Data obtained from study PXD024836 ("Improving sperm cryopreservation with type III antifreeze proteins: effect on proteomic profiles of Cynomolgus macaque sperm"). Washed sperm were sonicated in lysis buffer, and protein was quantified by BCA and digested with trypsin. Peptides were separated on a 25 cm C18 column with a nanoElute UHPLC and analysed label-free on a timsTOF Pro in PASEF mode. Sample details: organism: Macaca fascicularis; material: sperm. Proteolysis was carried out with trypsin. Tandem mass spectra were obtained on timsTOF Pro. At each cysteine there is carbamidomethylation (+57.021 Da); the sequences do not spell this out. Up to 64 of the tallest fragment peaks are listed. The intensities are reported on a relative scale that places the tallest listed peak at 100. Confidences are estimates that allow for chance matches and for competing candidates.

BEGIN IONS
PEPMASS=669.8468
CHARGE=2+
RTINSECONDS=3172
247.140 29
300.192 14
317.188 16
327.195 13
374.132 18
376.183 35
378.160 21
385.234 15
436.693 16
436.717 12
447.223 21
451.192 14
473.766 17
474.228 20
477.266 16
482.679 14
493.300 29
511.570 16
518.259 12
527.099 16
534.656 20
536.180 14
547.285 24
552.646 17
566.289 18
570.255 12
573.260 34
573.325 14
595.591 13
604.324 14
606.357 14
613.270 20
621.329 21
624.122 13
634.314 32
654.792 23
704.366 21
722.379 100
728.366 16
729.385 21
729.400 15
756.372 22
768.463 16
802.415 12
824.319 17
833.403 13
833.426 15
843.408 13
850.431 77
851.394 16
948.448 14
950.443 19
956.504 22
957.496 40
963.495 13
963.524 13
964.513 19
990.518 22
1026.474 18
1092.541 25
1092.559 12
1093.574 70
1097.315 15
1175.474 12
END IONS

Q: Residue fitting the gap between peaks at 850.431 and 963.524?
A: Difference 113.093, in line with leucine or isoleucine (L/I) (residue mass 113.084).

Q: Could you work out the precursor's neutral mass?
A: That works out to 1337.679 Da: (m/z − 1.00728) × 2.

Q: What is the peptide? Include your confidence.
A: FVELQTEFGLR
Match confidence: secure, 99%

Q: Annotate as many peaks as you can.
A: y5 621.329, y6 722.379, y7 850.431, y8 963.524, y9 1092.559, b2 247.140, b3 376.183, y6-H2O 704.366, y7-NH3 833.403, int TEF 378.160

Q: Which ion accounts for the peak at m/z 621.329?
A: mz=621.329; ion=y5; description=the last 5 residues (EFGLR), charge 1+

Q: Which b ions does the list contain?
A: b2 and b3.

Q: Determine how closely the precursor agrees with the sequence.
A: m/z (calc) = 669.8563; error = -14.1 ppm.